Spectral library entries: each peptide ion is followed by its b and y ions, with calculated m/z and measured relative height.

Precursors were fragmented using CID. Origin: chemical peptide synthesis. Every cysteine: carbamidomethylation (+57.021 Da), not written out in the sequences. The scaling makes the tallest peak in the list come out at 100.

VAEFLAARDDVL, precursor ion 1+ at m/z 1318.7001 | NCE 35
1088.537 100% b10+;
1019.552 24% y9+;
973.510 15% b9+;
1187.605 9% b11+;
858.483 6% b8+;
702.382 2% b7+;
631.345 1% b6+;
688.362 1% y6+;
759.400 1% y7+;
1148.595 1% y10+

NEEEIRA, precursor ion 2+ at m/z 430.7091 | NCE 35
617.325 100% y5+;
244.093 45% b2+;
386.185 27% b6++;
488.283 27% y4+;
246.156 20% y2+;
373.135 20% b3+;
359.240 18% y3+;
502.178 10% b4+;
244.645 7% y4++;
373.688 6% y6++;
615.262 6% b5+;
746.368 1% y6+

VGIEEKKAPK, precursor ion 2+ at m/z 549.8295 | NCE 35
471.785 100% y8++;
500.295 93% y9++;
700.435 71% y6+;
829.478 61% y7+;
952.546 61% b9+;
443.298 47% y4+;
571.393 44% y5+;
528.266 42% b5+;
656.361 40% b6+;
476.777 36% b9++;
399.224 15% b4+;
244.166 8% y2+;
270.181 8% b3+;
942.562 7% y8+;
315.203 5% y3+;
328.684 5% b6++;
415.243 5% y7++;
350.721 4% y6++;
428.250 3% b8++;
999.583 3% y9+;
286.200 2% y5++

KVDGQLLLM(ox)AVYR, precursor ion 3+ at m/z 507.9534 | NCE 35
655.323 100% y5+;
754.446 58% b7+;
768.407 57% y6+;
384.707 56% y6++;
338.182 49% y2+;
641.362 47% b6+;
377.727 46% b7++;
437.251 43% y3+;
543.305 41% b10++;
592.839 41% b11++;
434.269 34% b8++;
328.165 29% y5++;
441.249 20% y7++;
497.791 19% y8++;
528.278 17% b5+;
647.845 17% y11++;
867.530 17% b8+;
321.184 16% b6++;
674.371 16% b12++;
175.119 13% y1+;
561.821 5% y9++;
590.331 5% y10++;
697.379 5% y12++;
343.198 4% b3+;
400.219 4% b4+;
881.491 4% y7+;
219.129 3% y3++;
169.595 2% y2++;
200.613 2% b4++;
228.171 2% b2+;
254.648 2% y4++;
264.642 2% b5++;
1014.565 2% b9+;
1085.602 2% b10+;
994.575 1% y8+

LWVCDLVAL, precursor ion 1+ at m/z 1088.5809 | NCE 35
886.449 100% b7+;
957.486 99% b8+;
787.381 26% b6+;
975.497 10% y8+;
674.297 9% b5+;
559.270 4% b4+;
690.349 4% y6+;
789.417 3% y7+;
399.239 2% b3+

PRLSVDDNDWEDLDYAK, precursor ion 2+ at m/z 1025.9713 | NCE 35
668.373 100% b6+;
1012.469 78% b9+;
1442.618 65% b12+;
783.400 59% b7+;
1039.473 55% y8+;
1670.729 49% b14+;
1268.543 45% y10+;
1383.570 43% y11+;
609.324 39% y5+;
381.213 33% y3+;
835.868 31% b14++;
1327.591 27% b11+;
1198.549 20% b10+;
724.351 16% y6+;
842.852 16% y14++;
899.394 14% y15++;
952.919 14% b16++;
721.813 10% b12++;
897.442 10% b8+;
917.400 10% b15++;
1555.702 10% b13+;
1833.793 10% b15+;
496.240 8% y4+;
520.240 8% y8++;
664.299 8% b11++;
692.289 8% y11++;
853.394 8% y7+;
1904.830 8% b16+;
553.346 6% b5+;
778.355 6% b13++;
1154.500 6% y9+;
1498.597 6% y12+;
599.778 4% b10++;
634.775 4% y10++;
749.802 4% y12++;
977.445 4% y16++;
367.245 2% b3+;
577.754 2% y9++;
1684.697 2% y14+;
1797.781 2% y15+

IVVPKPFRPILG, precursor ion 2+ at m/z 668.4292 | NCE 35
799.482 100% y7+;
512.819 87% y9++;
1024.630 74% y9+;
630.913 40% b11++;
562.353 38% y10++;
464.292 11% y8++;
213.160 10% b2+;
574.371 8% b10++;
611.887 6% y11++;
555.361 5% y5+;
927.577 5% y8+;
312.228 4% b3+;
400.245 4% y7++;
1123.699 4% y10+;
537.376 3% b5+;
937.598 3% b8+;
399.260 2% y4+;
517.829 2% b9++;
634.429 2% b6+;
702.430 2% y6+;
469.303 1% b8++

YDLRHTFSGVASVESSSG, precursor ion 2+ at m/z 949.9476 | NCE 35
781.884 100% b14++;
810.902 82% y16++;
1176.580 63% b10+;
1247.617 54% b11+;
825.400 43% b15++;
912.432 42% b17++;
868.916 34% b16++;
933.458 34% b7+;
1433.717 32% b13+;
624.312 20% b11++;
667.828 20% b12++;
723.316 20% y8+;
786.389 17% b6+;
717.362 16% b13++;
1020.490 14% b8+;
1334.649 14% b12+;
1351.612 14% y14+;
548.283 13% b4+;
685.342 13% b5+;
466.178 11% y5+;
588.793 9% b10++;
1113.506 9% y12+;
879.405 8% y10+;
1562.760 8% b14+;
565.246 7% y6+;
337.135 5% y4+;
652.278 5% y7+;
754.360 5% y15++;
1077.511 5% b9+;
1214.554 5% y13+;
676.310 4% y14++;
822.384 4% y9+;
966.437 4% y11+;
539.259 3% b9++;
1507.714 3% y15+

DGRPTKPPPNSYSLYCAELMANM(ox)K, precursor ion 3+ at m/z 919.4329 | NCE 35
1051.473 100% y18++;
655.352 91% b6+;
1017.473 86% b18++;
837.418 77% b15++;
1074.015 73% b19++;
1139.535 59% b20++;
1083.463 55% y9+;
1175.054 55% b21++;
1246.526 50% y10+;
699.344 45% b13++;
755.886 36% b14++;
852.395 36% y7+;
952.952 36% b17++;
610.269 32% y5+;
723.353 32% y6+;
329.157 23% b3+;
479.228 23% y4+;
1060.553 23% b10+;
1214.571 23% y21++;
954.420 18% y16++;
1002.947 18% y17++;
1359.611 18% y11+;
1446.643 18% y12+;
408.191 14% y3+;
527.257 14% b5+;
805.357 14% y13++;
848.873 14% y14++;
1166.045 14% y20++;
1305.593 14% b23++;
294.148 9% y2+;
530.780 9% b10++;
542.235 9% y9++;
574.296 9% b11++;
680.309 9% y11++;
752.405 9% b7+;
849.458 9% b8+;
905.894 9% y15++;
1147.585 9% b11+;
1232.075 9% b22++;
462.220 5% y8++;
923.432 5% y8+;
1310.649 5% b12+

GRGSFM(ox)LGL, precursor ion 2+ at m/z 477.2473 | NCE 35
411.700 100% b8++;
765.371 52% b7+;
652.287 49% b6+;
302.207 27% y3+;
189.123 23% y2+;
822.393 23% b8+;
383.189 21% b7++;
449.243 5% y4+;
505.252 4% b5+;
326.647 2% b6++;
358.183 2% b4+;
740.365 2% y7+;
214.130 1% b2+;
596.311 1% y5+

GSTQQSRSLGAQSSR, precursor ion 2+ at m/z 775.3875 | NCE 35
805.416 100% y8+;
605.300 84% y6+;
745.359 54% b7+;
945.475 49% b9+;
1073.533 47% b11+;
718.384 46% y7+;
1201.592 42% b12+;
652.837 34% y12++;
1375.656 27% b14+;
1002.496 24% b10+;
477.242 20% y4+;
703.361 20% y13++;
588.808 18% y11++;
1288.624 16% b13+;
548.279 15% y5+;
349.183 12% y3+;
589.258 12% b6+;
832.391 11% b8+;
262.151 10% y2+;
746.877 10% y14++;
644.816 9% b13++;
524.778 8% y10++;
688.332 6% b14++;
481.262 4% y9++;
537.270 3% b11++;
1048.549 3% y10+;
246.108 2% b3+;
373.183 2% b7++;
374.167 2% b4+;
416.699 2% b8++;
502.226 2% b5+;
601.300 2% b12++;
961.517 2% y9+

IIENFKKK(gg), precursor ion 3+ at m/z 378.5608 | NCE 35
454.253 100% y6++;
510.795 56% y7++;
227.175 8% b2+;
389.251 2% y2+